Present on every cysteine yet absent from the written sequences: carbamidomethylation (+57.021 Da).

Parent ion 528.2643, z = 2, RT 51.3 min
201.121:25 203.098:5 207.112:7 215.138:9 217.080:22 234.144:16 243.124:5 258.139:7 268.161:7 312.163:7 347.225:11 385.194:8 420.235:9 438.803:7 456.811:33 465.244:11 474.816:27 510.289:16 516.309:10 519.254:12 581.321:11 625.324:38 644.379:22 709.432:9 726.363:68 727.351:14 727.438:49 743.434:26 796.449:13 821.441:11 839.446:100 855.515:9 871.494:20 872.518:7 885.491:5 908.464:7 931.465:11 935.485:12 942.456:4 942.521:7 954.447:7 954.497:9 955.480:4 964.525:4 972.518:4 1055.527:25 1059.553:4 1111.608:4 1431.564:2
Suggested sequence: TDLTDYLSK (firm, 99%)
PTMs: none
Molecular formula: C46H74N10O18
Monoisotopic mass: 1054.5183 Da
Neutral mass: 1054.514 Da
Order not shown by the fragments: T1-D2, S8-K9
Explained peaks: 234.14 y2, 347.23 y3, 510.29 y4, 625.32 y5, 726.36 y6, 839.45 y7, 420.24 y7^2+, 217.08 b2, 821.44 y7-H2O, 519.25 prec-H2O^2+

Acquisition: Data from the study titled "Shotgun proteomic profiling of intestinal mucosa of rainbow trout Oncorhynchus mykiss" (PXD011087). The material is from Oncorhynchus mykiss. Sample details: material: posterior intestinal mucosa; treatment: mock exposure (sterile tryptic soya broth); time: 3 days post exposure; extract: FASP tryptic digest. Digest: trypsin. The peptides were measured on TripleTOF 5600.